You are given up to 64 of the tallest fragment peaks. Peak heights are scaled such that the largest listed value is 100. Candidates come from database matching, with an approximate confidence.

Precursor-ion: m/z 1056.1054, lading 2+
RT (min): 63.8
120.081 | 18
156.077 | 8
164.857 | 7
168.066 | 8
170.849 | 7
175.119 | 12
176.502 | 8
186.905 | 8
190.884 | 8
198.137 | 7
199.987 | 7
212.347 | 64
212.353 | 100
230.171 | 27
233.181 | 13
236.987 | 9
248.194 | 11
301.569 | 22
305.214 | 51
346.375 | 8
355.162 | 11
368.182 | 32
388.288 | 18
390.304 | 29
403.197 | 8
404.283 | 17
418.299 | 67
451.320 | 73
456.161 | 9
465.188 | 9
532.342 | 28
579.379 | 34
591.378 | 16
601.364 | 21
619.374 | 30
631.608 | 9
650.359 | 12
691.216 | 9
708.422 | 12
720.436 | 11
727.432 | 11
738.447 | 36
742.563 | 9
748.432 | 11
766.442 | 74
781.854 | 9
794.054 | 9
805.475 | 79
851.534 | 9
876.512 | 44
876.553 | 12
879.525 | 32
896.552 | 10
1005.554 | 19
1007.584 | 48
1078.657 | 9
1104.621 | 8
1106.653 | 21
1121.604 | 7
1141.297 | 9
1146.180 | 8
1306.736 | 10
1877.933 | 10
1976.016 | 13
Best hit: (+304.21)-LNSFIQVEAPEQK(+304.21)
Chance of being right: 99%
Matched intensity: 58%; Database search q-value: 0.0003; Protein match: Adenomatous polyposis coli protein (Apc, P70478); Residues: 2721-2733; Protein's organism: Rattus norvegicus; Residues the ladder does not order: none
Labelled peaks:
120.081: Imm-F
305.214: intact tag
355.162: PEQ internal
390.304: a_1
418.299: b_1
451.320: y_1
532.342: b_2
579.379: y_2
591.378: a_3
601.364: b_3-H2O
619.374: b_3
708.422: y_3
738.447: a_4
748.432: b_4-H2O
766.442: b_4
805.475: y_4
851.534: a_5
876.512: y_5
879.525: b_5
1005.554: y_6
1007.584: b_6
1078.657: a_7
1104.621: y_7
1106.653: b_7
1306.736: b_9

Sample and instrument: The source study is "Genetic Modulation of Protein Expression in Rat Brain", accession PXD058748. Biological source: Rattus norvegicus. Recorded for this sample: material: whole brain. Protease: trypsin. MS2 spectra: HCD, acquired on Orbitrap Fusion.